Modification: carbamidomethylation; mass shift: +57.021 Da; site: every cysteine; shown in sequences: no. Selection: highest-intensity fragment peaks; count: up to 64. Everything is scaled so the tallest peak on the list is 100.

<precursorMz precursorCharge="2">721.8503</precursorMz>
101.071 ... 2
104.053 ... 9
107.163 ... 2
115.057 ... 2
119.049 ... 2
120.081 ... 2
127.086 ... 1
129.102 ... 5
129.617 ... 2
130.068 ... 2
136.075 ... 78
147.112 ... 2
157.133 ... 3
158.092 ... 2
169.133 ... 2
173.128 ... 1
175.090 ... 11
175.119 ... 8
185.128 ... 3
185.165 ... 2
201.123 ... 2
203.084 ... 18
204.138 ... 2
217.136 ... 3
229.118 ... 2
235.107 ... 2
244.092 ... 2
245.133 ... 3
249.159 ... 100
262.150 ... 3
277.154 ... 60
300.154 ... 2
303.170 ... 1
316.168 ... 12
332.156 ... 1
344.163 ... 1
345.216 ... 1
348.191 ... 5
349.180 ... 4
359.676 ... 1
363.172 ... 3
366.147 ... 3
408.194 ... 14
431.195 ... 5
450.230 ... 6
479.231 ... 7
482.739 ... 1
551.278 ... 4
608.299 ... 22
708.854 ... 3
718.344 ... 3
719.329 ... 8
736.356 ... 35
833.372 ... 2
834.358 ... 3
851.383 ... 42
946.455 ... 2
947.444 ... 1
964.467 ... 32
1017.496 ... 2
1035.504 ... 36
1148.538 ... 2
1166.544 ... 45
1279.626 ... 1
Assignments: 175.119 [y1 +R], 262.150 [y2 +S], 349.180 [y3 +S], 450.230 [y4 +T], 551.278 [y5 +T], 608.299 [y6 +G], 736.356 [y7 +Q], 851.383 [y8 +D], 964.467 [y9 +L], 482.739 [y9++], 1035.504 [y10 +A], 1166.544 [y11 +M], 1279.626 [y12 +I], 277.154 [b2 +YI], 408.194 [b3 +M], 479.231 [b4 +A], 158.092 [y1-NH3], 332.156 [y3-NH3], 718.344 [y7-H2O], 719.329 [y7-NH3], 359.676 [y7-H2O++], 833.372 [y8-H2O], 834.358 [y8-NH3], 946.455 [y9-H2O], 947.444 [y9-NH3], 1017.496 [y10-H2O], 1148.538 [y11-H2O], 249.159 [a2], 157.133 [internal-AL-CO], 175.090 [internal-MA-CO], 185.128 [internal-AL], 201.123 [internal-LD-CO], 203.084 [internal-MA], 217.136 [internal-IM-CO], 229.118 [internal-LD], 244.092 [internal-DQ], 245.133 [internal-IM], 300.154 [internal-ALD], 316.168 [internal-IMA], 431.195 [internal-MALD], 101.071 [imm Q], 104.053 [imm M], 136.075 [imm Y]
Candidates, best first:
1) YIMALDQGTTSSR (0.99)
Modifications: none
Bond coverage: 12 of 12
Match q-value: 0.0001
Taxon: Tepidanaerobacter acetatoxydans
Precursor neutral mass: 1441.686 Da
Residues whose order the peaks leave open: none

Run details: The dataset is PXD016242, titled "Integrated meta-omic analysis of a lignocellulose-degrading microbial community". Sample details: organism: SEM1b microbial consortium (Ruminiclostridium thermocellum, Coprothermobacter proteolyticus, Methanothermobacter thermautotrophicus and others); material: cells from culture; medium: spruce cellulose medium; time: 18 h. Digestion of the proteins employed trypsin. Spectra were recorded on Q Exactive using HCD fragmentation.